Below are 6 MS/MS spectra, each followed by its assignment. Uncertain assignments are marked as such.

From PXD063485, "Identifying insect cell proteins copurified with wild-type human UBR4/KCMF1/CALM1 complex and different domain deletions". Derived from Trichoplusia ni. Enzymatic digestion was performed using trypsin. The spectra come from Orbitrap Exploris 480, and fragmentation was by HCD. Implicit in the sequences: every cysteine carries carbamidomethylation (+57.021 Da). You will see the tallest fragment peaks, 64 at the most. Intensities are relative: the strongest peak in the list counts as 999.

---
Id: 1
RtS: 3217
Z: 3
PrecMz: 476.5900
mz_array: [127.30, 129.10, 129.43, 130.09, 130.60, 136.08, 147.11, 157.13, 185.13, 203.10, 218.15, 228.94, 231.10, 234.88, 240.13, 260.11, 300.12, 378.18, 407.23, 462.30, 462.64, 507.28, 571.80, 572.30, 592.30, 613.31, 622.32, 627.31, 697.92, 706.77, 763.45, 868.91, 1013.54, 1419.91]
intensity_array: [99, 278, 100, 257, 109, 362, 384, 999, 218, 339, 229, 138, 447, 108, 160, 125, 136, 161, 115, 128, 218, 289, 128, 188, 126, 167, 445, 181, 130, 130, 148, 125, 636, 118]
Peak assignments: {"147.11": "y1 +K", "407.23": "y3 +PY", "763.45": "y6 +IRS", "1013.54": "y8 +SY", "507.28": "y8++", "571.80": "y9++ +E", "622.32": "y10++ +T", "185.13": "b2 +AL", "129.10": "y1-H2O", "130.09": "y1-NH3", "613.31": "y10-H2O++", "157.13": "a2", "203.10": "internal-TE-CO", "231.10": "internal-TE", "136.08": "imm Y"}
Interpretation: ALTESYIRSPYK, probability 0.95
Taxon: Trichoplusia ni

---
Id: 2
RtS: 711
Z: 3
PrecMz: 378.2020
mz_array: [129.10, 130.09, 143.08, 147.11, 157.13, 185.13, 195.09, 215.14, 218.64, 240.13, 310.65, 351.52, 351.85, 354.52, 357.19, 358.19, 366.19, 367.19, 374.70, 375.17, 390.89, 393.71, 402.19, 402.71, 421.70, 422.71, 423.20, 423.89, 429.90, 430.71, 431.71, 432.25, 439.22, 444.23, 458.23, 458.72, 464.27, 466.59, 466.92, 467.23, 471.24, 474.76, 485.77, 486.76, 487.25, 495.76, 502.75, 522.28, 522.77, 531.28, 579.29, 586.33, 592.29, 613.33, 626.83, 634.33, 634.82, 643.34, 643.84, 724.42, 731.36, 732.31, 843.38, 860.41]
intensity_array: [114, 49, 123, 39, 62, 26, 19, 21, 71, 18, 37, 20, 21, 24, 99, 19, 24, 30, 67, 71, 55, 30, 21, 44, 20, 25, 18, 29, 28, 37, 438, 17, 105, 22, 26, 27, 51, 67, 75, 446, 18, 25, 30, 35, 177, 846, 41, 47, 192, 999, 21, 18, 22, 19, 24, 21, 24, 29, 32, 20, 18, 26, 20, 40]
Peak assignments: {"147.11": "y1 +K", "432.25": "y3 +RE", "592.29": "y4 +C", "374.70": "y5++ +R", "439.22": "y6++ +E", "495.76": "y7++ +L", "531.28": "y8++ +A", "354.52": "y8+++", "143.08": "b2 +AA", "129.10": "y1-H2O", "130.09": "y1-NH3", "731.36": "y5-NH3", "366.19": "y5-NH3++", "860.41": "y6-NH3", "430.71": "y6-NH3++", "486.76": "y7-H2O++", "487.25": "y7-NH3++", "522.28": "y8-H2O++", "522.77": "y8-NH3++", "157.13": "internal-AL-CO", "185.13": "internal-AL"}
Interpretation: AALERCREK, probability 0.99
Taxon: Trichoplusia ni

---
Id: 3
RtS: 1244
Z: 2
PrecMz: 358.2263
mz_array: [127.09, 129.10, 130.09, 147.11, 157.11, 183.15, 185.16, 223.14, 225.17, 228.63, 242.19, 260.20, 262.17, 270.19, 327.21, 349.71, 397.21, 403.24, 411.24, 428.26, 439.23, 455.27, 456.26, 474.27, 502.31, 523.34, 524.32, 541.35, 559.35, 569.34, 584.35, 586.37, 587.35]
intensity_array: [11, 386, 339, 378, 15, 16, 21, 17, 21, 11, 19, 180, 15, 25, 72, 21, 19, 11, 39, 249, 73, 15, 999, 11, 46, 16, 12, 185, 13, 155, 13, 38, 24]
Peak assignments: {"147.11": "y1 +K", "260.20": "y2 +I", "223.14": "y4++ +QG", "587.35": "y6 +AA", "456.26": "b5", "228.63": "b5++", "569.34": "b6 +I", "129.10": "y1-H2O", "130.09": "y1-NH3", "242.19": "y2-H2O", "439.23": "b5-NH3", "428.26": "a5", "541.35": "a6", "349.71": "p-NH3++"}
Interpretation: KAAQGIK, probability 0.35; or none of these, probability 0.65

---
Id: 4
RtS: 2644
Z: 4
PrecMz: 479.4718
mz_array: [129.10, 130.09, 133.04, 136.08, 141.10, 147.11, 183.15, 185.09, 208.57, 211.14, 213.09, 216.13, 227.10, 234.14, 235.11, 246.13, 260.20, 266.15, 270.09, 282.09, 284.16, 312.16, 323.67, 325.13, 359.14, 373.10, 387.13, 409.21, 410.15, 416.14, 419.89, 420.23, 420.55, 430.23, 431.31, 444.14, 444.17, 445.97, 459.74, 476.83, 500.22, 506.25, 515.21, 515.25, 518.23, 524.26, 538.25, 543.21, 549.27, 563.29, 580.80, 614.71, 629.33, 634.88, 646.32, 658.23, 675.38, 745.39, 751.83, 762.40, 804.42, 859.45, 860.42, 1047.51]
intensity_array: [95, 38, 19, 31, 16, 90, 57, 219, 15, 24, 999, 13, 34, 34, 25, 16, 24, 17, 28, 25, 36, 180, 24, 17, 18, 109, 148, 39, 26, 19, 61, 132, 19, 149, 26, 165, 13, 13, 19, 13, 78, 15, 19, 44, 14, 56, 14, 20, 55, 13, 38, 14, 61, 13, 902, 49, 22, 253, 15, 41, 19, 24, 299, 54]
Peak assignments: none
Interpretation: no confident match

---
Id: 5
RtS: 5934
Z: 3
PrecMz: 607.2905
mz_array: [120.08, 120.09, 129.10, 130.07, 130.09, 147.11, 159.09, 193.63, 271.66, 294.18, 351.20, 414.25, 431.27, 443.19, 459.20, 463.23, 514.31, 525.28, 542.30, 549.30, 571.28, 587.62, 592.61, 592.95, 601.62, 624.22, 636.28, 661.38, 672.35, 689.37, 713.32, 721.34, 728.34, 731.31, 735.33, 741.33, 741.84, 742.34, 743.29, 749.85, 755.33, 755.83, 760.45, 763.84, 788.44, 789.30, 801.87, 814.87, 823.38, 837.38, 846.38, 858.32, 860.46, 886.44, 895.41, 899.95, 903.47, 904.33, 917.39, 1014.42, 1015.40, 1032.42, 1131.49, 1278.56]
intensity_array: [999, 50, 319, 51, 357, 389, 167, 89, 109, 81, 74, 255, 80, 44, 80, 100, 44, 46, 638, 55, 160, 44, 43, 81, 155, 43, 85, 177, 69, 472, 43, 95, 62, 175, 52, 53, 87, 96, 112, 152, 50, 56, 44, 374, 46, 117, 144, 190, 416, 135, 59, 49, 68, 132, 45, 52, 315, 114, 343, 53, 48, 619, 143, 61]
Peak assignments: none
Interpretation: not identified

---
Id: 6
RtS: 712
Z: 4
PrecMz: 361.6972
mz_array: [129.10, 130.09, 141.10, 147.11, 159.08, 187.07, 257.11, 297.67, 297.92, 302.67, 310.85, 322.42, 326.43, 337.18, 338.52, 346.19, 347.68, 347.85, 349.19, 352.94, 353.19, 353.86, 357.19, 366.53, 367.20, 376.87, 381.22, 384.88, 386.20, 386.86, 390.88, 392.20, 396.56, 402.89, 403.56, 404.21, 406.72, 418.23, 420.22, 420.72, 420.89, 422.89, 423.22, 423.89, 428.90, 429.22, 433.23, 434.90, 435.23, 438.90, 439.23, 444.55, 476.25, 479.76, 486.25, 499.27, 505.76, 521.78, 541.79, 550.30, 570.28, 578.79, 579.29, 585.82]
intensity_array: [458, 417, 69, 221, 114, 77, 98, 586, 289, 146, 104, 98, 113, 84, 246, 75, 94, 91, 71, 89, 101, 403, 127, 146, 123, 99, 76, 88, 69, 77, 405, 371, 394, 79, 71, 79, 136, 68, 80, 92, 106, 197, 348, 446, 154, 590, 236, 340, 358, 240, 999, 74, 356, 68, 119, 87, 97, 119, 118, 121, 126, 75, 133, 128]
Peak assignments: none
Interpretation: no peptide assigned